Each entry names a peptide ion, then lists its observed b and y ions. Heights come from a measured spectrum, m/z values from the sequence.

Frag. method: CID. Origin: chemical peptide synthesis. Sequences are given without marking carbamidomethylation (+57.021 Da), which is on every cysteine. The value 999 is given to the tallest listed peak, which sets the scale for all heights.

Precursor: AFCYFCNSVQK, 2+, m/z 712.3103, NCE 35
219.113	35	b2+
275.171	105	y2+
288.161	55	y5++
368.176	22	y6++
374.240	95	y3+
379.143	402	b3+
461.272	257	y4+
523.242	34	y8++
542.207	265	b4+
575.315	337	y5+
603.258	999	y9++
676.792	757	y10++
735.345	639	y6+
849.306	212	b6+
882.414	786	y7+
963.349	138	b7+
1045.477	657	y8+
1050.381	74	b8+
1149.449	114	b9+
1205.508	253	y9+
1277.508	238	b10+

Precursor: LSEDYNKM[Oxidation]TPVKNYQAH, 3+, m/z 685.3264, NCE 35
201.123	13	b2+
227.114	55	y2+
259.622	1	y4++
330.166	7	b3+
355.172	20	y3+
380.690	26	y6++
430.225	5	y7++
445.193	63	b4+
478.751	127	y8++
499.218	10	b8++
518.236	71	y4+
529.275	46	y9++
549.742	89	b9++
598.269	59	b10++
602.793	73	y10++
608.256	36	b5+
632.279	149	y5+
647.803	999	b11++
666.840	252	y11++
722.299	41	b6+
723.862	131	y12++
760.374	116	y6+
768.872	16	b13++
805.393	327	y13++
850.394	138	b7+
850.403	138	b14++
859.442	95	y7+
862.907	185	y14++
914.433	184	b15++
927.428	368	y15++
949.951	773	b16++
956.495	181	y8+
970.944	221	y16++
997.430	25	b8+
1057.542	32	y9+
1098.477	119	b9+
1195.530	8	b10+
1204.578	12	y10+
1294.598	64	b11+
1332.673	1	y11+
1422.693	4	b12+
1536.736	1	b13+
1609.779	1	y13+
1699.800	4	b14+

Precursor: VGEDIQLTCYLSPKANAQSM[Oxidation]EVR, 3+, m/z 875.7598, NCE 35
274.187	9	y2+
286.140	21	b3+
319.152	2	y5++
383.182	19	y6++
401.167	73	b4+
403.230	8	y3+
511.240	19	y9++
514.251	86	b5+
550.265	3	y4+
575.288	57	y10++
623.814	404	y11++
637.297	25	y5+
642.309	95	b6+
667.330	705	y12++
723.872	72	y13++
755.393	154	b7+
802.903	36	b14++
805.404	117	y14++
836.393	49	y7+
838.422	148	b15++
856.441	43	b8+
885.419	131	y15++
895.443	11	b16++
930.962	15	b17++
935.943	719	y16++
950.436	26	y8+
992.485	617	y17++
1016.472	29	b9+
1021.473	28	y9+
1038.507	2	b19++
1056.514	999	y18++
1113.056	244	y19++
1149.568	6	y10+
1170.570	218	y20++
1176.546	40	b21++
1179.535	33	b10+
1226.080	20	b22++
1235.091	58	y21++
1246.621	27	y11+
1263.602	98	y22++
1292.619	132	b11+
1333.653	8	y12+
1379.651	41	b12+
1476.704	3	b13+
1604.799	4	b14+

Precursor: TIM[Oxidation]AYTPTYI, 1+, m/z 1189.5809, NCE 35
362.174	31	b3+
396.213	14	y3+
433.212	39	b4+
493.266	526	y4+
594.313	402	y5+
596.275	71	b5+
697.323	649	b6+
757.377	60	y6+
794.375	24	b7+
828.414	33	y7+
895.423	118	b8+
975.449	183	y8+
1058.486	999	b9+
1088.533	5	y9+

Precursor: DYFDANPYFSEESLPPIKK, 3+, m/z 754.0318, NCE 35
275.208	3	y2+
279.098	139	b2+
348.244	1	y6++
388.292	1	y3+
426.166	48	b3+
456.282	1	y8++
485.345	3	y4+
541.193	46	b4+
564.319	9	y10++
582.397	14	y5+
612.230	67	b5+
695.481	7	y6+
719.385	30	y12++
726.273	53	b6+
767.911	217	y13++
782.513	2	y7+
823.326	5	b7+
824.933	390	y14++
860.451	375	y15++
911.556	4	y8+
917.965	999	y16++
986.389	10	b8+
1040.599	7	y9+
1127.631	3	y10+
1133.457	2	b9+
1274.699	2	y11+